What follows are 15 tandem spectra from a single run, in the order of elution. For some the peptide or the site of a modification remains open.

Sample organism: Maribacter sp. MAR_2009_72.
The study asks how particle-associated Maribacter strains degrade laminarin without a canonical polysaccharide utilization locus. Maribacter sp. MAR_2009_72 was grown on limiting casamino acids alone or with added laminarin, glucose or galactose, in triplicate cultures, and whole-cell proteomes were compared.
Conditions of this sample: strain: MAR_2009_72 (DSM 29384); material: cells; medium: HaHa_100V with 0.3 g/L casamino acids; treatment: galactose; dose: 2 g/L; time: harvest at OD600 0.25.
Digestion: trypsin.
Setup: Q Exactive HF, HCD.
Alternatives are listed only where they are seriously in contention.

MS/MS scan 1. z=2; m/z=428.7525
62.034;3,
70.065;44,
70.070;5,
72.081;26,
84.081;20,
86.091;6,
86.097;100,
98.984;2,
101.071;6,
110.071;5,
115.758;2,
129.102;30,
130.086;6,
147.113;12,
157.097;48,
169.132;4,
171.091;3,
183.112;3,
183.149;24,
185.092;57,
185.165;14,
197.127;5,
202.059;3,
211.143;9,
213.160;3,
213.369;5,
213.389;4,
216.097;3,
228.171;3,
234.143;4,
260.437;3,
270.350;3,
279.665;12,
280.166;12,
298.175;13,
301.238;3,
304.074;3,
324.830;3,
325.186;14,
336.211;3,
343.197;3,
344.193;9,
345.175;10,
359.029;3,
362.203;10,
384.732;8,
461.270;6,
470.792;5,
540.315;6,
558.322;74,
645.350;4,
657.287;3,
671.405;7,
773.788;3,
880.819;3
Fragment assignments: y1 +K = 147.11 | y2 +S = 234.14 | y3 +Q = 362.20 | y4 +V = 461.27 | y5 +P = 558.32 | y5²⁺ = 279.67 | y6 +L = 671.41 | y7²⁺ +P = 384.73 | b2 +SP = 185.09 | b3 +L = 298.18 | y1-H2O = 129.10 | y1-NH3 = 130.09 | y3-H2O = 344.19 | y3-NH3 = 345.18 | y5-H2O = 540.32 | b3-H2O = 280.17 | a2 = 157.10 | internal-PV-CO = 169.13 | internal-PL-CO = 183.15 | internal-PV = 197.13 | internal-PL = 211.14 | internal-QS = 216.10 | internal-PVQ = 325.19 | immonium P = 70.07 | immonium V = 72.08 | immonium K-NH3 = 84.08 | immonium L/I = 86.10 | immonium Q = 101.07
Rank 1: SPLPVQSK via the M+1 peak
Confidence: 0.99
Molecular formula: C38H66N10O12; Residues whose order the peaks leave open: none

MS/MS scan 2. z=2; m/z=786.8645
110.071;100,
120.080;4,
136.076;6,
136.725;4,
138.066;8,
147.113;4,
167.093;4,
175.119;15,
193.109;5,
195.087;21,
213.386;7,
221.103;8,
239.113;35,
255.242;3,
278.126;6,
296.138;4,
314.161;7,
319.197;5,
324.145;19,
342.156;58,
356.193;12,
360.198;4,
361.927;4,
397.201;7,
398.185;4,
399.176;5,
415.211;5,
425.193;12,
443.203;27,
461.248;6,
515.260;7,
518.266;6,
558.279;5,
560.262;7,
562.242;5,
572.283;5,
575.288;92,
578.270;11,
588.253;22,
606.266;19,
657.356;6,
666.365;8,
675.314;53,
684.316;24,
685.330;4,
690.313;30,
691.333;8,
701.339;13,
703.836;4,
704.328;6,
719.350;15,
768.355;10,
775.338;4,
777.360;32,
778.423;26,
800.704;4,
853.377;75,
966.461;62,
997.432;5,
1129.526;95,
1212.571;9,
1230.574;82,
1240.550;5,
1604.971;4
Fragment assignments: y1 +R = 175.12 | y3 +GQ = 360.20 | y4 +T = 461.25 | y5 +G = 518.27 | y6 +G = 575.29 | y7 +D = 690.31 | y8 +Y = 853.38 | y9 +L = 966.46 | y10 +Y = 1129.53 | y11 +T = 1230.57 | y12²⁺ +H = 684.32 | b3 +FGH = 342.16 | b4 +T = 443.20 | b5 +Y = 606.27 | b6 +L = 719.35 | b8 +YD = 997.43 | y11-H2O = 1212.57 | y12-H2O²⁺ = 675.31 | b3-H2O = 324.15 | b4-H2O = 425.19 | b5-H2O = 588.25 | b6-H2O = 701.34 | a3 = 314.16 | a4 = 415.21 | a5 = 578.27 | p-H2O²⁺ = 777.36 | internal-GH-CO = 167.09 | internal-GH = 195.09 | internal-HT-H2O = 221.10 | internal-HT = 239.11 | internal-HTYL = 515.26 | immonium H = 110.07 | immonium F = 120.08 | immonium Y = 136.08
Rank 1: FGHTYLYDGGTGQR via the M+1 peak
Confidence: 0.99
Molecular formula: C70H98N20O22; Residues whose order the peaks leave open: F1-G2, G12-Q13

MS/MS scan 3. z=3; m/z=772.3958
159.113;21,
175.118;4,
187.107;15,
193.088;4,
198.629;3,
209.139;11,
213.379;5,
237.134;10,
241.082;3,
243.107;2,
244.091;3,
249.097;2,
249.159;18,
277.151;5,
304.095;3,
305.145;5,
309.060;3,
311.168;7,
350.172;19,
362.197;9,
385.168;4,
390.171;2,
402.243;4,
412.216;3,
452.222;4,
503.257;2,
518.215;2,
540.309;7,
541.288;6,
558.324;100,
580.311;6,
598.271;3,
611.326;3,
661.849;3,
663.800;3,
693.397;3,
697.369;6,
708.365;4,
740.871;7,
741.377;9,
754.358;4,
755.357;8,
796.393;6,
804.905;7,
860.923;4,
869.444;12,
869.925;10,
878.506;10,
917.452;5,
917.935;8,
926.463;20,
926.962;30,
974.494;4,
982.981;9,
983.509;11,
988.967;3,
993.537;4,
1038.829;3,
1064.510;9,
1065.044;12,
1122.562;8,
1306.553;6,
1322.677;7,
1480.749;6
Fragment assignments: y1 +R = 175.12 | y3 +NY = 452.22 | y4 +K = 580.31 | y5 +I = 693.40 | y7 +GK = 878.51 | y8 +D = 993.54 | y9 +E = 1122.56 | y10²⁺ +V = 611.33 | y11 +T = 1322.68 | y11²⁺ = 661.85 | y12²⁺ +A = 697.37 | y13 +S = 1480.75 | y13²⁺ = 740.87 | y14²⁺ +Q = 804.91 | y15²⁺ +E = 869.44 | y16²⁺ +N = 926.46 | y17²⁺ +I = 982.98 | y18²⁺ +Y = 1064.51 | b2 +SV = 187.11 | b3 +Y = 350.17 | y14-NH3²⁺ = 796.39 | y15-NH3²⁺ = 860.92 | y16-H2O²⁺ = 917.45 | y16-NH3²⁺ = 917.94 | y17-NH3²⁺ = 974.49 | a2 = 159.11 | y13²⁺+i = 741.38 | y16²⁺+i = 926.96
Rank 1: SVYINEQSATVEDGKIKNYR via the M+1 peak
Confidence: 0.99
Molecular formula: C100H160N28O35; Residues whose order the peaks leave open: S1-V2, G14-K15, N18-Y19

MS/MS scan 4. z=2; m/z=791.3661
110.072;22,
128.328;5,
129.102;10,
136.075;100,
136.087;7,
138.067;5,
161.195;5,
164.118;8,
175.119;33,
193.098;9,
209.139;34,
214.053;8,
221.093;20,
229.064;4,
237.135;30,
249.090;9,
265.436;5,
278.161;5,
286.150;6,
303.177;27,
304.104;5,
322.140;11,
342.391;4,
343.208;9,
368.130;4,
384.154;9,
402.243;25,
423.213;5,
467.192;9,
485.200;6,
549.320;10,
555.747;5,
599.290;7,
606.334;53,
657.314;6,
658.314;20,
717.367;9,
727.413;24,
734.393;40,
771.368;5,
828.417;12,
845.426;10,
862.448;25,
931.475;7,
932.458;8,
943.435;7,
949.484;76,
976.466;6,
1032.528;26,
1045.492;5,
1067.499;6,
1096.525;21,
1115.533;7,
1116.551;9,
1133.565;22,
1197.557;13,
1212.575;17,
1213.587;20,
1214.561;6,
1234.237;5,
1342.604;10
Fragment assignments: y1 +R = 175.12 | y2 +Q = 303.18 | y3 +V = 402.24 | y4 +F = 549.32 | y5 +G = 606.33 | y6 +Q = 734.39 | y7 +Q = 862.45 | y8 +S = 949.48 | y9 +M[Oxidation] = 1096.53 | y10 +T = 1197.56 | y10²⁺ = 599.29 | b2 +YG = 221.09 | b3 +Y = 384.15 | b4 +T = 485.20 | y2-NH3 = 286.15 | y6-NH3 = 717.37 | y7-NH3 = 845.43 | y7-NH3²⁺ = 423.21 | y8-H2O = 931.48 | y8-NH3 = 932.46 | y10-CH4SO = 1133.57 | y11-H2O = 1342.60 | b4-H2O = 467.19 | a2 = 193.10 | internal-TM[Oxidation] = 249.09 | internal-GYT = 322.14 | immonium Y = 136.08
Rank 1: YGYTM[Oxidation]SQQGFVQR via the M+1 peak
Confidence: 0.99
Molecular formula: C69H101N19O22S; Residues whose order the peaks leave open: Y1-G2

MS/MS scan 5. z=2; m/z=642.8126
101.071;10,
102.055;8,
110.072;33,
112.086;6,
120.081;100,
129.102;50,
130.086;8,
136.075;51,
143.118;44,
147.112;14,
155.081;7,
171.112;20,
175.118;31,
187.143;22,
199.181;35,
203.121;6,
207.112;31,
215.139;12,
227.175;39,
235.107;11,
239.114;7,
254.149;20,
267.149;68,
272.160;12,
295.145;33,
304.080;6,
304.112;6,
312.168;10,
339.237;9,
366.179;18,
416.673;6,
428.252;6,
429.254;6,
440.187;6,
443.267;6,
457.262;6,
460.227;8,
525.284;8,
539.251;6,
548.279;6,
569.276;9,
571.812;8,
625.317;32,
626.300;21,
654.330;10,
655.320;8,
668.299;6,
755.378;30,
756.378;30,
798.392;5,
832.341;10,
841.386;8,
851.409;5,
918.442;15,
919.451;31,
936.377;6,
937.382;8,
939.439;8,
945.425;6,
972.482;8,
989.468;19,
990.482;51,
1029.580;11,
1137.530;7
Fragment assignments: y1 +R = 175.12 | y4 +NVH = 525.28 | y5 +E = 654.33 | y6 +T = 755.38 | y7 +Y = 918.44 | y8 +A = 989.47 | b2 +FF = 295.15 | b3 +A = 366.18 | a2 = 267.15 | immonium E = 102.06 | immonium H = 110.07 | immonium R-NH3 = 112.09 | immonium F = 120.08 | immonium Y = 136.08 | y6+i = 756.38 | y7+i = 919.45
Rank 1: FFAYTENVHR via the M+1 peak
Confidence: 0.99
Molecular formula: C60H82N16O16; Residues whose order the peaks leave open: N7-H9

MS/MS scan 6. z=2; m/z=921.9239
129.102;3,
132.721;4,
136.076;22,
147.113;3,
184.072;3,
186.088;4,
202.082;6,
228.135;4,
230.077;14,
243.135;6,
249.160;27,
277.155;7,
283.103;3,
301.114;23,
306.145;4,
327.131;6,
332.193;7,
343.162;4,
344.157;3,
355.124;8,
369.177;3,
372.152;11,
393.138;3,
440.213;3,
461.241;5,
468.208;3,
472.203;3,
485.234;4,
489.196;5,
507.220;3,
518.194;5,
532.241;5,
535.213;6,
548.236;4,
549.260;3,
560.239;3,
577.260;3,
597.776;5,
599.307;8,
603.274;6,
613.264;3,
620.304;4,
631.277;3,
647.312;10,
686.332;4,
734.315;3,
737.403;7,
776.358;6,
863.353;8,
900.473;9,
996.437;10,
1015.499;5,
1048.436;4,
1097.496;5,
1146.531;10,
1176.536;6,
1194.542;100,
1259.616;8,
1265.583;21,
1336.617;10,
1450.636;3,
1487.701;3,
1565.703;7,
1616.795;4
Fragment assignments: y1 +K = 147.11 | y3 +GQ = 332.19 | y4 +E = 461.24 | y5 +W = 647.31 | y6 +E = 776.36 | y8 +GY = 996.44 | y9 +T = 1097.50 | y10 +P = 1194.54 | y10²⁺ = 597.78 | y11 +A = 1265.58 | y12 +A = 1336.62 | y14 +N[Deamidated]N = 1565.70 | b2 +YL = 277.16 | b5 +N[Deamidated]NA = 577.26 | y1-H2O = 129.10 | y10-H2O = 1176.54 | b4-NH3 = 489.20 | b5-NH3 = 560.24 | b6-NH3 = 631.28 | a2 = 249.16 | internal-NA = 186.09 | internal-N[Deamidated]N-CO = 202.08 | internal-N[Deamidated]N = 230.08 | internal-N[Deamidated]NA = 301.11 | internal-LN[Deamidated]N = 343.16 | internal-N[Deamidated]NAA = 372.15 | internal-PTGYE = 548.24 | internal-PTGYEW = 734.32 | immonium Y = 136.08
Rank 1: YLN[Deamidated]NAAPTGYEWEGQK via the M+1 peak
Confidence: 0.70
Next best: YLNN[Deamidated]AAPTGYEWEGQK via the M+1 peak (prob. 0.15)

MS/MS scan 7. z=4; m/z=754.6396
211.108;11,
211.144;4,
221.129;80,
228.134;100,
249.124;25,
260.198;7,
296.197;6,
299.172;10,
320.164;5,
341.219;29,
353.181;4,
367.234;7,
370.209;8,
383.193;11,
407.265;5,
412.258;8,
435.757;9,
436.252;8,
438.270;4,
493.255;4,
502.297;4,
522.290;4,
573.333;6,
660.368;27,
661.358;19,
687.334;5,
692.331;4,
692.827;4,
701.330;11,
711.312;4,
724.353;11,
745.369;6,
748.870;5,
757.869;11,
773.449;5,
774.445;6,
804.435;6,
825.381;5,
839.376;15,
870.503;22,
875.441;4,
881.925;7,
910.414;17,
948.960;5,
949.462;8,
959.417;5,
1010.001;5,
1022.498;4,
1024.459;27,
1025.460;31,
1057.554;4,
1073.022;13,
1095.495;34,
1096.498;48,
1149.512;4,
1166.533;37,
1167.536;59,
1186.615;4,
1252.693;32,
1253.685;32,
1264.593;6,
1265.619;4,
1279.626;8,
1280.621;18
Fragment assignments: y2 +LK = 260.20 | y4 +NQ = 502.30 | y5 +A = 573.33 | y6 +S = 660.37 | y7 +L = 773.45 | y8 +P = 870.50 | y8²⁺ = 435.76 | y12 = 1252.69 | b2 +TF = 249.12 | b3 +A = 320.16 | b9 = 959.42 | b13²⁺ = 692.83 | b15²⁺ +QH = 825.38 | b16²⁺ +L = 881.93 | b20²⁺ = 1073.02 | a2 = 221.13 | internal-PVAD = 383.19 | internal-INQH = 493.26
Rank 1: TFATADHNTPTINQHLPVADPLSANQLK via the M+1 peak
Confidence: 0.90
Molecular formula: C132H208N38O43; Residues whose order the peaks leave open: T1-F2, T4-T9, P10-N13, Q14-H15, P17-D20, N25-Q26, L27-K28

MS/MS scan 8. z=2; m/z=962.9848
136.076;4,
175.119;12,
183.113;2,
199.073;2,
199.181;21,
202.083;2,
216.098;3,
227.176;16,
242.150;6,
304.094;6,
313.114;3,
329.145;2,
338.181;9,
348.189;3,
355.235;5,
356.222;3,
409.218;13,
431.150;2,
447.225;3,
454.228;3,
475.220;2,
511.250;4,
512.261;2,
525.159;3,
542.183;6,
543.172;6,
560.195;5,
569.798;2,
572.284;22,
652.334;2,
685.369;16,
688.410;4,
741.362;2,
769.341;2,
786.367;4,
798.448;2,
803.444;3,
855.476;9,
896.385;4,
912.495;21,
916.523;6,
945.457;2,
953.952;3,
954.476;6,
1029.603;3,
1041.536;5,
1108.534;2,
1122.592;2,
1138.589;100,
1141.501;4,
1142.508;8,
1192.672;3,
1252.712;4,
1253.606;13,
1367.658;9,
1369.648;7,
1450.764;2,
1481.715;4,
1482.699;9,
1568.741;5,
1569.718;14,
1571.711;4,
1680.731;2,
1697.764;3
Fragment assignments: y3 +SNK = 348.19 | y4 +Y = 511.25 | y10 = 1141.50 | y13 +LNI = 1481.72 | y13²⁺ = 741.36 | b3 +IAG = 242.15 | b7-NH3 = 652.33 | immonium Y = 136.08 | y10+i = 1142.51
Rank 1: IAGAELNISAEDIDYSNK via the M+2 peak
Confidence: 0.60
Next best: something unlisted (prob. 0.40)

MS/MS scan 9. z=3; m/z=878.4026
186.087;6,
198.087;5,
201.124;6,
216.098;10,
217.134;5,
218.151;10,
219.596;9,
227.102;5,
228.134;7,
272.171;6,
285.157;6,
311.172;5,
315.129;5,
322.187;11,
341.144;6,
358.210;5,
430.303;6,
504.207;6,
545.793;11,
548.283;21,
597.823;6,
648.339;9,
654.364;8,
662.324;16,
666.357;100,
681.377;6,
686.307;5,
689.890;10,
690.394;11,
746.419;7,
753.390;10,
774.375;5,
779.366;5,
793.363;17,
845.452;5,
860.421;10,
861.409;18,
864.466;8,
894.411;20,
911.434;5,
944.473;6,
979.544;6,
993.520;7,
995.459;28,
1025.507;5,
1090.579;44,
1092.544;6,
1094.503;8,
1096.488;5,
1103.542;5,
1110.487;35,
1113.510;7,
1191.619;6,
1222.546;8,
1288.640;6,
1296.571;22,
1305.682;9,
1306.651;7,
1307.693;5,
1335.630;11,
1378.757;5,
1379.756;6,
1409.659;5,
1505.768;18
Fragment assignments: y2 +FR = 322.19 | y4 +PE = 548.28 | y5 +N = 662.32 | y6 +M = 793.36 | y8 +TT = 995.46 | y9 +D = 1110.49 | y10 +W = 1296.57 | y11 +L = 1409.66 | b6 = 648.34 | b7 +M = 779.37 | b8 +N[Deamidated] = 894.41 | b10 +AE = 1094.50 | b11 +Q = 1222.55 | b12 +L = 1335.63 | internal-GLG = 228.13 | internal-NPE = 341.14 | internal-WDTT = 504.21
Rank 1: YKGLGEMN[Deamidated]AEQLWDTTMNPEFR via the M+2 peak
Confidence: 0.70
Next best: YKGLGEMNAEQ[Deamidated]LWDTTMNPEFR via the M+2 peak (prob. 0.20)

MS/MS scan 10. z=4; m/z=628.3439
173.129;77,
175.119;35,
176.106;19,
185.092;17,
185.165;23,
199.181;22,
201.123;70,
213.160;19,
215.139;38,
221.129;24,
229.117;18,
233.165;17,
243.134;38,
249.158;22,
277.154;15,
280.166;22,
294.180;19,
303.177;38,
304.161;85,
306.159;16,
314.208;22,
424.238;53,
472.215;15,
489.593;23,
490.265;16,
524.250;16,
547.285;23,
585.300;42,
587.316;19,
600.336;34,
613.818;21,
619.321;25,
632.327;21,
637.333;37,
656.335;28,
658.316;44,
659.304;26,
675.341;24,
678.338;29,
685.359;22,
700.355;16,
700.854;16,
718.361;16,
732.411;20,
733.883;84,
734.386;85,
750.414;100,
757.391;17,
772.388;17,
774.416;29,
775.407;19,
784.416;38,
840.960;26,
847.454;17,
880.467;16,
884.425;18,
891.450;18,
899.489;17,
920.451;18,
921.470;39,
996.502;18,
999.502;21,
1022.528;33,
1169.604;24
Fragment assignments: y1 +R = 175.12 | y2 +E = 304.16 | y4 +KD = 547.29 | y6 +NI = 774.42 | y7 +F = 921.47 | y8 +T = 1022.53 | y9 +F = 1169.60 | y9²⁺ = 585.30 | y11²⁺ +SL = 685.36 | y12²⁺ +P = 733.88 | y12³⁺ = 489.59 | y15²⁺ +PPV = 880.47 | y15³⁺ = 587.32 | b2 +DL = 229.12 | b5 +GHT = 524.25 | b6 +I = 637.33 | b7 +I = 750.41 | b8 +P = 847.45 | b8²⁺ = 424.24 | y6-NH3 = 757.39 | b6-H2O = 619.32 | b7-H2O = 732.41 | a2 = 201.12 | internal-PS = 185.09 | internal-TI = 215.14 | internal-PPV = 294.18 | y12²⁺+i = 734.39
Rank 1: DLGHTIIPPVPSLFTFNIKDER via the M+1 peak
Confidence: 0.99
Molecular formula: C116H181N29O33; Residues whose order the peaks leave open: D1-L2, G3-T5, P9-V10, S12-L13, N17-I18, K19-D20

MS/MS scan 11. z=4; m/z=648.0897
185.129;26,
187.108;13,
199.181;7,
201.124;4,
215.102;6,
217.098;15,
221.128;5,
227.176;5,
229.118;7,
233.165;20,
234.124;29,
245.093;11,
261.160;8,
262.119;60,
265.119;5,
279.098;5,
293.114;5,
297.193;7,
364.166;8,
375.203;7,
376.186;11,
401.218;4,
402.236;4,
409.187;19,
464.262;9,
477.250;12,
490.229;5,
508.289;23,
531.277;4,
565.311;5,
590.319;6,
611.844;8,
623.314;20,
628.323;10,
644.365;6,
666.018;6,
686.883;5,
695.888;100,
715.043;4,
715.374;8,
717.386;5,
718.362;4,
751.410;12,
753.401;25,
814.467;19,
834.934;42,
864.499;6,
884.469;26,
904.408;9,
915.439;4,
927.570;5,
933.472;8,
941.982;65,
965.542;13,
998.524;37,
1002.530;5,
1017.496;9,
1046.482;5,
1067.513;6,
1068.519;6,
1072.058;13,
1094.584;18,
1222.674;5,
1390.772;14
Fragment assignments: y4 = 508.29 | y5 +D = 623.31 | y6 +K = 751.41 | y7 +L = 864.50 | y8 +T = 965.54 | y9 +E = 1094.58 | y10 +K = 1222.67 | y10²⁺ = 611.84 | y12 +PA = 1390.77 | y12²⁺ = 695.89 | y12³⁺ = 464.26 | y13²⁺ +D = 753.40 | y14²⁺ +Y = 834.93 | y15²⁺ +V = 884.47 | y16²⁺ +D = 941.98 | y16³⁺ = 628.32 | y17²⁺ +L = 998.52 | y17³⁺ = 666.02 | y18²⁺ +F = 1072.06 | y18³⁺ = 715.04 | b2 +AL = 185.13 | y12-H2O²⁺ = 686.88 | y16-NH3²⁺ = 933.47 | internal-DV-CO = 187.11 | internal-LD-CO = 201.12 | internal-DV = 215.10 | internal-LD = 229.12 | internal-LF-CO = 233.17 | internal-FN-CO = 234.12 | internal-LF = 261.16 | internal-FN = 262.12 | internal-YD = 279.10 | internal-PAK = 297.19 | internal-LFN = 375.20 | internal-FLD = 376.19 | internal-FNF = 409.19 | internal-NFLD = 490.23 | y18³⁺+i = 715.37
Rank 1: ALFNFLDVYDPAKETLKDYLGR via the M+1 peak
Confidence: 0.90
Next best: ALFN[Deamidated]FLDVYDPAKETLKDYLGR (prob. 0.10)
The 1 Da shift has two readings: isotope or deamidation.
Molecular formula: C121H182N28O35; Residues whose order the peaks leave open: A1-L2, F3-N4, P11-A12, Y19-R22

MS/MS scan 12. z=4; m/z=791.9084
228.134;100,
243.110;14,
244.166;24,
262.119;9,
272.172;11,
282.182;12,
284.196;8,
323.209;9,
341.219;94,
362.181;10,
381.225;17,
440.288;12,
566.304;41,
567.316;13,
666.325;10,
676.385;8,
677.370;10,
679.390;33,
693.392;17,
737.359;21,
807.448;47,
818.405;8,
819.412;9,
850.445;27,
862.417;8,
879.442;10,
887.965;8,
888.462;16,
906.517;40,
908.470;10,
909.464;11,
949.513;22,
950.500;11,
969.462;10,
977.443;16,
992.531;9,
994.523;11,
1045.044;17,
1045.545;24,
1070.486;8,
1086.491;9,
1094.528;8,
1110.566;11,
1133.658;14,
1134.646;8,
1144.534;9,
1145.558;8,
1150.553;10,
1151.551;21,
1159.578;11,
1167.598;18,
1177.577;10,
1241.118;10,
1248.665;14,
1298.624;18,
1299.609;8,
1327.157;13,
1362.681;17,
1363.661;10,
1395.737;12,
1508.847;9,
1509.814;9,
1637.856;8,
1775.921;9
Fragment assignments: y2 +PK = 244.17 | y3 +H = 381.23 | y5 +GQ = 566.30 | y6 +L = 679.39 | y7 +Q = 807.45 | y8 +V = 906.52 | y11 +DNL = 1248.67 | y12 +F = 1395.74 | y14 +EL = 1637.86 | y15²⁺ +H = 887.97 | y17²⁺ +NV = 994.52 | y18²⁺ +T = 1045.04 | y19²⁺ +M = 1110.57 | y20²⁺ +N = 1167.60 | y21²⁺ +F = 1241.12 | y22²⁺ +N[Deamidated] = 1298.62 | y23²⁺ +G = 1327.16 | b2 +NL = 228.13 | b3 +I = 341.22 | b4 +V = 440.29 | b3-H2O = 323.21 | internal-FN = 262.12 | internal-IVA = 284.20 | y15²⁺+i = 888.46 | y18²⁺+i = 1045.55
Rank 1: NLIVAGN[Deamidated]FNMTNVHELFDNLVQLGQHPK via the M+1 peak
Confidence: 0.65
Next best: NLIVAGNFNMTNVHELFDNLVQLGQHPK via the M+2 peak (prob. 0.20); something unlisted (prob. 0.15)
The 1 Da shift has two readings: isotope or deamidation.

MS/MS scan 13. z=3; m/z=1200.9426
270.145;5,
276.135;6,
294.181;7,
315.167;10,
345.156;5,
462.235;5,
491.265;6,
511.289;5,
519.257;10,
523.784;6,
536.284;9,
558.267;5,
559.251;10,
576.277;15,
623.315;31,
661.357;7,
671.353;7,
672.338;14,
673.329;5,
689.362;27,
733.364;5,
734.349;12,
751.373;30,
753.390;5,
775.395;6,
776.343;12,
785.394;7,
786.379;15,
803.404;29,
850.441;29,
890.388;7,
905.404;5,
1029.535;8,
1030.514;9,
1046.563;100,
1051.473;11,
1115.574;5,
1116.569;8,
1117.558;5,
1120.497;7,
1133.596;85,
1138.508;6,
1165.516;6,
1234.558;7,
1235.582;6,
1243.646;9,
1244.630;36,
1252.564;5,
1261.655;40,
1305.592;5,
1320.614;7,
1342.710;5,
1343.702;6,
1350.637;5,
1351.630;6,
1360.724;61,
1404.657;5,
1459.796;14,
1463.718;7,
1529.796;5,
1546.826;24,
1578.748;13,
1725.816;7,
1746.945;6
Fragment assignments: y2 +FK = 294.18 | y4 +NQ = 536.28 | y5 +S = 623.32 | y6 +Q = 751.37 | y7 +V = 850.44 | y9 +PV = 1046.56 | y9²⁺ = 523.78 | y10 +S = 1133.60 | y11 +Q = 1261.66 | y12 +V = 1360.72 | y13 +V = 1459.80 | y14 +S = 1546.83 | y16 +SL = 1746.95 | b3 +NIS = 315.17 | b5 +GF = 519.26 | b6 +G = 576.28 | b7 +I = 689.36 | b8 +N = 803.40 | b13 = 1350.64 | b14 +L = 1463.72 | b15 +D = 1578.75 | b16 +F = 1725.82 | y6-H2O = 733.36 | y6-NH3 = 734.35 | y11-H2O = 1243.65 | y11-NH3 = 1244.63 | y12-H2O = 1342.71 | y12-NH3 = 1343.70 | y14-NH3 = 1529.80 | b6-H2O = 558.27 | b6-NH3 = 559.25 | b7-H2O = 671.35 | b7-NH3 = 672.34 | b8-H2O = 785.39 | b8-NH3 = 786.38 | a5 = 491.27 | internal-FQ = 276.14 | internal-PVVQS = 511.29 | b13+i = 1351.63
Rank 1: NISGFGINPFSTDLDFQSLSVVQSPVVQSNQFK via the M+1 peak
Confidence: 0.98
Molecular formula: C162H247N41O52; Residues whose order the peaks leave open: N1-S3, G4-F5, P9-D13, S18-L19, P25-V26, N30-Q31, F32-K33

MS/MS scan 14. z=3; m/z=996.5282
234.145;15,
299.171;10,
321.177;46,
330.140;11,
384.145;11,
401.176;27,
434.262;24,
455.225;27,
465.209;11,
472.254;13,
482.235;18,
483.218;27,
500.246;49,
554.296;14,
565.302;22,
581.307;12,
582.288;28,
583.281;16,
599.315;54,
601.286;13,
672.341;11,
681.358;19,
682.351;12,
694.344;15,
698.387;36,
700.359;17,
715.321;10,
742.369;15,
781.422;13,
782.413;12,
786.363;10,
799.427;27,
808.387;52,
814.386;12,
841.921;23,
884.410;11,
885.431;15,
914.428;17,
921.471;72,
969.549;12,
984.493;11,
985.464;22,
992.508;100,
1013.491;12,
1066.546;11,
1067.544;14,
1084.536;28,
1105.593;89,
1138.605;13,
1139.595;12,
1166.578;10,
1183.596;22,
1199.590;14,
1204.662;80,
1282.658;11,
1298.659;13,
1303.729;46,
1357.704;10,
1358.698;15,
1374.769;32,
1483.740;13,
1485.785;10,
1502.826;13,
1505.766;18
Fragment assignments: y2 +SK = 234.15 | y3 +S = 321.18 | y4 +L = 434.26 | y5 +M = 565.30 | y6 +E = 694.34 | y7 +N = 808.39 | y8 +I = 921.47 | y9 +A = 992.51 | y10 +L = 1105.59 | y11 +V = 1204.66 | y12 +V = 1303.73 | y13 +A = 1374.77 | y14 +Q = 1502.83 | b4 = 330.14 | b5 +A = 401.18 | b6 +V = 500.25 | b7 +V = 599.32 | b8 +V = 698.39 | b9 +T = 799.43 | b13 = 1199.59 | b14 +V = 1298.66 | b16 +NA = 1483.74 | b6-H2O = 482.24 | b6-NH3 = 483.22 | b7-H2O = 581.31 | b7-NH3 = 582.29 | b8-NH3 = 681.36 | b9-H2O = 781.42 | b12-H2O = 1066.55 | b12-NH3 = 1067.54 | a6 = 472.25 | internal-QAV = 299.17
Rank 1: AGSNAVVVTGLDDVNAQAVVLAINEMLSSK via the M+2 peak
Confidence: 0.99
Molecular formula: C127H217N35O45S; Residues whose order the peaks leave open: A1-N4, G10-D13, N15-A16, S29-K30

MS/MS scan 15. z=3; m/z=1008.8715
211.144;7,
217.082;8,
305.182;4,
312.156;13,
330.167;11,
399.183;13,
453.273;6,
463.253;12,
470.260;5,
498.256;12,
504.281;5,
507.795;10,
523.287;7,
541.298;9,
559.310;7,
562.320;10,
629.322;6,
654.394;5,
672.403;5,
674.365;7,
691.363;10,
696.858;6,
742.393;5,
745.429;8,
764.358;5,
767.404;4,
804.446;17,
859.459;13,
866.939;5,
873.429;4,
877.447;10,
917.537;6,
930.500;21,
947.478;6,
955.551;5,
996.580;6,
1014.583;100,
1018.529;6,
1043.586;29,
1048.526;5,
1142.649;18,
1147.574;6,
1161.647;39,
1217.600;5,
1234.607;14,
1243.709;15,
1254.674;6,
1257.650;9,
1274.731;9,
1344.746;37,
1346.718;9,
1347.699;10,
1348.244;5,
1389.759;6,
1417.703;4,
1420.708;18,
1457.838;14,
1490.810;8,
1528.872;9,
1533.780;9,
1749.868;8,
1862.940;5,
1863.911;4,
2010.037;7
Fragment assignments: y3 +SAK = 305.18 | y5 +GT = 463.25 | y6 +V = 562.32 | y7 +E = 691.36 | y8 +L = 804.45 | y9 +I = 917.54 | y10 +P = 1014.58 | y10²⁺ = 507.80 | y11 +F = 1161.65 | y12 +L = 1274.73 | y13 +D = 1389.76 | y14 +T = 1490.81 | y23²⁺ = 1254.67 | y25²⁺ +SV = 1347.70 | b2 +DT = 217.08 | b3 +I = 330.17 | b9 = 873.43 | b12 +LRD = 1257.65 | b12²⁺ = 629.32 | b13 +Y = 1420.71 | b14 +L = 1533.78 | b14²⁺ = 767.40 | b16 +TD = 1749.87 | b17 +L = 1862.94 | b18 +F = 2010.04 | y10-H2O = 996.58 | b3-H2O = 312.16 | b4-H2O = 399.18 | b5-H2O = 498.26 | b16-NH3²⁺ = 866.94 | internal-PI = 211.14 | internal-PILE = 453.27
Rank 1: DTISVSGNVLRDYLTDLFPILEVGTSAK via the M+1 peak
Confidence: 0.99
Molecular formula: C135H219N33O45; Residues whose order the peaks leave open: D1-T2, S4-V5, S6-V9, L10-D12, G24-T25, S26-K28